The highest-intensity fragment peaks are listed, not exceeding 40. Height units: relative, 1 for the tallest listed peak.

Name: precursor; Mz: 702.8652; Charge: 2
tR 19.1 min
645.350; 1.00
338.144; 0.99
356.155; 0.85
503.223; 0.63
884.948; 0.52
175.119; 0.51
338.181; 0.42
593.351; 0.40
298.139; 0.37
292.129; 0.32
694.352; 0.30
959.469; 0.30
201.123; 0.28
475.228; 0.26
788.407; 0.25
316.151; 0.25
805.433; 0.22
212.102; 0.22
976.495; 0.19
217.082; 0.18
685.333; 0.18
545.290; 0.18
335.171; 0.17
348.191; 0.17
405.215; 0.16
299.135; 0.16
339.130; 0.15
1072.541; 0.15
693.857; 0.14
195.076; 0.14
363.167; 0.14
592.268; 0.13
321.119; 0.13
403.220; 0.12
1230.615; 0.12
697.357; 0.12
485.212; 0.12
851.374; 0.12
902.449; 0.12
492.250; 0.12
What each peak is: 175.119 [y1+], 593.351 [y4+], 805.433 [y6+], 403.220 [y6++], 976.495 [y8+], 545.290 [y9++], 645.350 [y11++], 217.082 [b2+], 316.151 [b3+], 697.357 [b7+], 1230.615 [b11+], 788.407 [y6-NH3+], 902.449 [y7-NH3+], 959.469 [y8-NH3+], 1072.541 [y9-NH3+], 298.139 [b3-H2O+], 693.857 [precursor-H2O++], 694.352 [precursor-NH3++], 201.123 [TV internal], 212.102 [NP internal]
Peptide call: DTVLGNPDVYRR (prob. 99%)
Modifications: none
Chemical formula: C60H97N19O20
Explained intensity: 48%
Bond coverage: 8 of 11
Measured neutral mass: 1403.716 Da
Stretches of unproven order: G5-N6, V9-R11

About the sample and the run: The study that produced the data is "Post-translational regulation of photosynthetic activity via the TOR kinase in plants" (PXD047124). Sample from Nicotiana benthamiana. The sample: material: leaf; treatment: vehicle (DMSO). The digest was prepared with trypsin. Note that the data were acquired on Q Exactive with HCD fragmentation.